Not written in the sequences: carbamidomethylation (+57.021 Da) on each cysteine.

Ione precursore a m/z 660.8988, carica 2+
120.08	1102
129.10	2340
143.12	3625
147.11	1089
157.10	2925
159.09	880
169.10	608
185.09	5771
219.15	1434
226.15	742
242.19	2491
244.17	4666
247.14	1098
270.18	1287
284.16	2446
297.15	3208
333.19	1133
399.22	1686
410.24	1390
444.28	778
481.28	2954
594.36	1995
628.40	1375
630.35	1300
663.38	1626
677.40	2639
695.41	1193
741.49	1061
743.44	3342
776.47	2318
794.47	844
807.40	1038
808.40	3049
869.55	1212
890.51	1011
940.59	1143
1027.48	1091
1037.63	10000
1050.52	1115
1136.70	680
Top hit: SPVPAQIAITVPK
Conf.: 0.99
Mods: none
Formula: C61H105N15O17
Error: +1.3 ppm
Intensity explained: 57%
Bonds covered: 9 of 12
Stretches of unproven order: S1-P2, A8-I9, T10-V11
Peak labels:
y(10)	1037.63
b(2)	185.09
y(2)	244.17
PAQ internal	297.15
PAQIA internal	481.28
a(2)	157.10
b(3)	284.16
y(1)-H2O	129.10
PAQIAI internal	594.36
PAQI internal	410.24
y(6)	628.40
y(8)	869.55
y(9)	940.59
y(1)	147.11
y(7)	741.49
y(4)	444.28
y(2)-H2O	226.15
y(11)	1136.70
PA internal	169.10

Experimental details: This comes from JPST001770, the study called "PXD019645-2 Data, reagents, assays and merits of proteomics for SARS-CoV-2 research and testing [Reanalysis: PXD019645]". The digestion used trypsin. The instrument was Orbitrap Fusion Lumos.